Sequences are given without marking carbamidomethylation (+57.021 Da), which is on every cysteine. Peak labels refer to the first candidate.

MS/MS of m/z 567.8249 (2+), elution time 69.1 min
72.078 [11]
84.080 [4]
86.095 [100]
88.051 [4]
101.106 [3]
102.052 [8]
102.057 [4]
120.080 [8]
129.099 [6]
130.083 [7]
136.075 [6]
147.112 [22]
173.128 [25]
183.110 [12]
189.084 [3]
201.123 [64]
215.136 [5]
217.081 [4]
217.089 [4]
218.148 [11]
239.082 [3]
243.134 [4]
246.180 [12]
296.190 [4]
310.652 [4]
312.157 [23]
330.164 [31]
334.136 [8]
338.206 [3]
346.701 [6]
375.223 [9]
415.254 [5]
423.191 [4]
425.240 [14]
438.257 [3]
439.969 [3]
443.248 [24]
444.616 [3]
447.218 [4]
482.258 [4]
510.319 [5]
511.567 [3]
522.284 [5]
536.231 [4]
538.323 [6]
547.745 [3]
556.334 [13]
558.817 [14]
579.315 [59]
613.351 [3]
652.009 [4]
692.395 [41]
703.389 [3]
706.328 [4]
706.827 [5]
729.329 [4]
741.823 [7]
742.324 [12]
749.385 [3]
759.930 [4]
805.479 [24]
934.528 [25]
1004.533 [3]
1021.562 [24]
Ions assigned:
147.112  y1
246.180  y2
375.223  y3
522.284  y4
579.315  y5
692.395  y6
346.701  y6++
805.479  y7
934.528  y8
1021.562  y9
201.123  b2
330.164  b3
443.248  b4
556.334  b5
613.351  b6
1004.533  y9-NH3
183.110  b2-H2O
312.157  b3-H2O
425.240  b4-H2O
538.323  b5-H2O
173.128  a2
415.254  a4
558.817  parent-H2O++
189.084  internal-SE-CO
217.081  internal-SE
243.134  internal-EL
334.136  internal-GFE
72.078  imm(V)
84.080  imm(K-NH3)
86.095  imm(L/I)
101.106  imm(K)
120.080  imm(F)
Peptide: LSELLGFEVK [0.99]
Monoisotopic mass: 1133.6332 Da
Share of listed intensity explained: 80%
Bond coverage: 9 of 9
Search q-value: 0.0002
Source protein: Phosphoglycerate kinase (L484_003013, W9QWX1)
Location: 84-93

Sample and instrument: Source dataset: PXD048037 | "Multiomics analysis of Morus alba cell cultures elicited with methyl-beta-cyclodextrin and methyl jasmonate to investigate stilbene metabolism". Material from Morus alba was analysed. Sample conditions: material: suspension culture cells; extract: total protein, phenol extraction, tryptic digest; time: 72 h. The peptides result from digestion with trypsin. The instrument was 6550 iFunnel Q-TOF LC/MS, and the fragmentation method was CID.